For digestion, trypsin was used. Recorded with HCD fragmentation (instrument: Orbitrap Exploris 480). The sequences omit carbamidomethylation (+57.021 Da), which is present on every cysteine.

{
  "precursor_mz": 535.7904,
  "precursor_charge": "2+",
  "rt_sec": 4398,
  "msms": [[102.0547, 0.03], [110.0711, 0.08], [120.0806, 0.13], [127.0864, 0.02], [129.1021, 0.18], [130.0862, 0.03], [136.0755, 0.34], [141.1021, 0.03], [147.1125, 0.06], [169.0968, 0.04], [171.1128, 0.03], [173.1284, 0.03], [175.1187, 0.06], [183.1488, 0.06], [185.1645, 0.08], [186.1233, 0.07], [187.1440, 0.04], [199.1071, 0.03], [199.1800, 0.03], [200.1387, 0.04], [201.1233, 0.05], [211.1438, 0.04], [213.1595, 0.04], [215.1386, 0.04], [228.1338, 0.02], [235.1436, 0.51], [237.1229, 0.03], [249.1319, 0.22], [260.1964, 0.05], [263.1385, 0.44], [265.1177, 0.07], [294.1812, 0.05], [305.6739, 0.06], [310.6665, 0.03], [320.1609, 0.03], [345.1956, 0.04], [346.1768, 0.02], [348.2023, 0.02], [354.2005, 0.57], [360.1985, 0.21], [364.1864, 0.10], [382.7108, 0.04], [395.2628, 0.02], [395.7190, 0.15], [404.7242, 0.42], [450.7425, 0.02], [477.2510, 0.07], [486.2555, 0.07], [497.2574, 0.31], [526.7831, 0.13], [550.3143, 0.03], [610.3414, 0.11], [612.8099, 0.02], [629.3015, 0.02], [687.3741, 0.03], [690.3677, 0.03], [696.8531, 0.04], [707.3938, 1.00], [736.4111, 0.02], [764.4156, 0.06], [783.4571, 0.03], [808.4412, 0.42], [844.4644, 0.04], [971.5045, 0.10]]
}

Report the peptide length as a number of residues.
It contains 10 residues.

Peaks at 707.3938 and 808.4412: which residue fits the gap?
That is a gap of 101.0474, so it matches threonine (T) (residue mass 101.0477).

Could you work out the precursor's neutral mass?
Applying (m/z − 1.00728) × 2 yields 1069.566 Da.

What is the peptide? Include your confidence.
VYTPLHGAGR
Conf.: near certain

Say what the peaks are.
110.0711 immonium H, 136.0755 immonium Y, 171.1128 internal TP-CO, 175.1187 y_1, 183.1488 internal PL-CO, 199.1071 internal TP, 211.1438 internal PL, 235.1436 a_2, 237.1229 internal YT-CO, 249.1319 y_5++, 263.1385 b_2, 265.1177 internal YT, 305.6739 y_6++, 346.1768 b_3-H2O, 348.2023 internal PLH, 354.2005 y_7++, 360.1985 y_4, 364.1864 b_3, 395.7190 y_8-H2O++, 404.7242 y_8++, 477.2510 y_9-H2O++, 486.2555 y_9++, 497.2574 y_5, 526.7831 p-H2O++, 610.3414 y_6, 690.3677 y_7-NH3, 707.3938 y_7, 808.4412 y_8, 971.5045 y_9